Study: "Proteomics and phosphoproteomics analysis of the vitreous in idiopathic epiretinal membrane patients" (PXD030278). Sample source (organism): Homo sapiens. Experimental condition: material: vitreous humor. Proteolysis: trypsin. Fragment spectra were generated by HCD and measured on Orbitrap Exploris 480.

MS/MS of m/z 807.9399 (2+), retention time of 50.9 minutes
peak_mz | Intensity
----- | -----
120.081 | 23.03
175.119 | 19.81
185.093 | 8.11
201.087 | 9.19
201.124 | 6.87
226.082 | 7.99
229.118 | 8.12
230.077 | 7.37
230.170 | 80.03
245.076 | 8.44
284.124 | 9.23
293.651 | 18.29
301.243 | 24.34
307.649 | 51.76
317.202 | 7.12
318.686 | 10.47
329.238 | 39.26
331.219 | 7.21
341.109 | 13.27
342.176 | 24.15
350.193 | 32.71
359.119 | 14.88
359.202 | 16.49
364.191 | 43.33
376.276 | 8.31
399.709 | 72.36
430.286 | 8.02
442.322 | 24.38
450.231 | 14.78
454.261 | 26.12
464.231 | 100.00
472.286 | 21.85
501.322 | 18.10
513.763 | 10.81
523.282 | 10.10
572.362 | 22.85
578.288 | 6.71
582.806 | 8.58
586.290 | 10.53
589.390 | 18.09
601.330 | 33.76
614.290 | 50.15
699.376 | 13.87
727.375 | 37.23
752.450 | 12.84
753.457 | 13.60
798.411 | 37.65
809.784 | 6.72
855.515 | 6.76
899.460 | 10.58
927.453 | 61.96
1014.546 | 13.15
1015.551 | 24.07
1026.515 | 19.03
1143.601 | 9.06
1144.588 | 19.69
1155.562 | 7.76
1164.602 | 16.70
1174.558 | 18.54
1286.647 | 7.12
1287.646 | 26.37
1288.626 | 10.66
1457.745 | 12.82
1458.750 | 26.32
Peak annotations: 120.081: imm. F | 175.119: y1 | 230.170: tag ion | 301.243: a1 | 329.238: b1 | 342.176: y3-17 | 359.202: y3 | 442.322: b2 | 472.286: y4 | 589.390: b3 | 601.330: y5 | 752.450: b4 | 1014.546: b6 | 1143.601: b7 | 1286.647: y10
Candidate: [TMT6plex]-VLFYFDEIPSR
Posterior probability: 99%
Modifications: a TMT 6/10/11-plex tag on the N-terminus | Formula: C75[13C]4H116N15[15N]O20 | Matched intensity: 27% | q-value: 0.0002 | Protein's organism: Homo sapiens | Residues the ladder does not order: F5-D6, P9-S10